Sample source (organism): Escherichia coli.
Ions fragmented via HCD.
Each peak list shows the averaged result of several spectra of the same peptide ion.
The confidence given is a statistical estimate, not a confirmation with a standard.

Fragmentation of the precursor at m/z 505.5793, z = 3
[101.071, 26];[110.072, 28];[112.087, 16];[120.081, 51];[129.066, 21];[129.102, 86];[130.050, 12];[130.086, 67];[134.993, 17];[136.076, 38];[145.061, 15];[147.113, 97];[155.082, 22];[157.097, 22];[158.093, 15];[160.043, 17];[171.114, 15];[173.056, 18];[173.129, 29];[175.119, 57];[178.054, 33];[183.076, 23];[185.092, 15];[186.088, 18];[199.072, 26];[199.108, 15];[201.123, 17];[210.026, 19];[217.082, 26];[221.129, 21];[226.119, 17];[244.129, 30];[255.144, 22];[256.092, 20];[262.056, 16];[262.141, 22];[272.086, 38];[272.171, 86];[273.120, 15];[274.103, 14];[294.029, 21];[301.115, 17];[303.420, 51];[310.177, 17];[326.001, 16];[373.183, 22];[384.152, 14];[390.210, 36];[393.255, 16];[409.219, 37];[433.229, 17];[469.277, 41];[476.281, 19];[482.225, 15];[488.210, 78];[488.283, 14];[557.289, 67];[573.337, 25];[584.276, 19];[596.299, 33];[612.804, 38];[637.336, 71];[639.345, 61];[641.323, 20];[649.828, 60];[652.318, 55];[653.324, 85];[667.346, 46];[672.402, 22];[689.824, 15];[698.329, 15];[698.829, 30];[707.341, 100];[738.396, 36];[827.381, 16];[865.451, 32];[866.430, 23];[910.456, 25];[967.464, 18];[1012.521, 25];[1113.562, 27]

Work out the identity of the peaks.
147.113 y(1) +K
262.141 y(2) +D
482.225 y(4) +GY
865.451 y(7) +NLR
433.229 y(7)^2
1012.521 y(8) +F
1113.562 y(9) +T
557.289 y(9)^2
649.828 y(11)^2 +GQ
707.341 y(12)^2 +N(+0.98)
217.082 b(2) +TN(+0.98)
274.103 b(3) +G
129.102 y(1)-H2O
130.086 y(1)-NH3
244.129 y(2)-H2O
612.804 y(10)-NH3^2
698.329 y(12)-H2O^2
698.829 y(12)-NH3^2
199.072 b(2)-H2O
256.092 b(3)-H2O
384.152 b(4)-H2O
301.115 int N(+0.98)GQ
101.071 imm(Q)
112.087 imm(R-NH3)
120.081 imm(F)
136.076 imm(Y)

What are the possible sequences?
TN(+0.98)GQTFNLRGYDK
ID confidence: very high

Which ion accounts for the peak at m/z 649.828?
What appears at m/z 649.828 is y(11)^2, namely the last 11 residues (GQTFNLRGYDK), charge 2+.

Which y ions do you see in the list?
y1, y2, y4, y7, y8, y9, y11 and y12.

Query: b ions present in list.
b2 and b3.